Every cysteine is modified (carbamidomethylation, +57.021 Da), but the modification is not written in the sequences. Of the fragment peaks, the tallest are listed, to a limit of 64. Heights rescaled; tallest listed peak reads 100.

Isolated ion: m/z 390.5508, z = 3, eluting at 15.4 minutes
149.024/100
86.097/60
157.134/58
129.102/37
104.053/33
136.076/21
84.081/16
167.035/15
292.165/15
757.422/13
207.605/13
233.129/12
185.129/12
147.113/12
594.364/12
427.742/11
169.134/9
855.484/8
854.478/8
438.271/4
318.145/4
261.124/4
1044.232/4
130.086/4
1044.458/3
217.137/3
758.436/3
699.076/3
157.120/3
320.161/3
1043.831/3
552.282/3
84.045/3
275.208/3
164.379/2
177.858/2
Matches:
- AIMPYGVYKK (prob. 0.99)
Calculated mass: 1168.6315 Da; Explained intensity: 67%; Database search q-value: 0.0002; From protein: Arginyl-tRNA--protein transferase 1 (ATE1, O95260); Location: 478-487; Neutral mass: 1168.631 Da; Residues whose order the peaks leave open: A1-I2, G6-V7
Peak assignments: 84.081 [K-NH3 immonium], 86.097 [L/I immonium], 104.053 [M immonium], 129.102 [y1-H2O], 130.086 [y1-NH3], 136.076 [Y immonium], 147.113 [y1], 157.134 [a2], 185.129 [b2], 233.129 [internal PY-CO], 261.124 [internal PY], 275.208 [y2], 292.165 [internal YK], 318.145 [internal PYG], 320.161 [internal YGV], 427.742 [y7^2+], 438.271 [y3], 594.364 [y5], 757.422 [y6], 854.478 [y7], 855.484 [y7 iso1]

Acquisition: Source organism: Homo sapiens. The study maps ubiquitination sites on the actin polymerase VASP. Myc-tagged human VASP was expressed in HEK293 cells treated with the proteasome inhibitor MG-132, immunoprecipitated, gel-purified and digested with ArgC or trypsin to identify ubiquitinated lysines. Sample conditions: strain: HEK293; material: immunoprecipitated Myc-VASP gel band; genotype: overexpression of Myc-tagged human VASP; treatment: MG-132; dose: 10 µM; time: 1 h; extract: Myc immunoprecipitation. enzyme=trypsin. The mass spectrometer used was Q Exactive HF, with HCD as the fragmentation method.